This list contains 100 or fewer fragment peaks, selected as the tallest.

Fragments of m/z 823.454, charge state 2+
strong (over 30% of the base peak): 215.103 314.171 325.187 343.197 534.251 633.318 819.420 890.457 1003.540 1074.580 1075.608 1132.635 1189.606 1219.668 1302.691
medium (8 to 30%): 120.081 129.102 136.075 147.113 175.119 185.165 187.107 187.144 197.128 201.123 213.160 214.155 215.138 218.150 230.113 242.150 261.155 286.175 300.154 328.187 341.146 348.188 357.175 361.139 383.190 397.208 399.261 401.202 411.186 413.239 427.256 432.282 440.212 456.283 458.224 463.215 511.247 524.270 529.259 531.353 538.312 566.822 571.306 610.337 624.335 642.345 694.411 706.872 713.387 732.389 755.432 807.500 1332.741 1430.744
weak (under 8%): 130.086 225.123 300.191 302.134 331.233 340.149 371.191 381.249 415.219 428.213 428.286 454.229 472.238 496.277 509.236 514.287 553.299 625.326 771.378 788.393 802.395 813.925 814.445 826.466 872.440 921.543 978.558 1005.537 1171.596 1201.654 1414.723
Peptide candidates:
#1 VDVISGPGNIYVTLAK (confidence 45%)
#2 VDVISGPGNLYVTLAK (confidence 45%)
The I/L forms fit the peaks equally well.
Measured neutral mass: 1644.893 Da
Ion assignments (first sequence):
  129.102 y1-H2O
  130.086 y1-NH3
  136.075 imm(Y)
  147.113 y1
  187.107 a2
  201.123 y2-NH3
  215.103 b2
  218.150 y2
  286.175 a3
  300.191 int VIS
  314.171 b3
  328.187 int DVI
  331.233 y3
  399.261 a4
  415.219 int DVIS
  427.256 b4
  432.282 y4
  496.277 b5-H2O
  514.287 b5
  531.353 y5
  538.312 y10++
  553.299 b6-H2O
  566.822 y11++
  571.306 b6
  610.337 y12++
  694.411 y6
  807.500 y7
  814.445 p-H2O++
  921.543 y8
  978.558 y9
  1075.608 y10
  1132.635 y11
  1201.654 y12-H2O
  1219.668 y12
  1332.741 y13

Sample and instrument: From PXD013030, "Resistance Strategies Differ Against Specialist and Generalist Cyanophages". Recorded for this sample: organism: Synechococcus; treatment: cyanophage infection. For digestion, trypsin was used. Spectra were acquired by HCD fragmentation; the instrument was Q Exactive.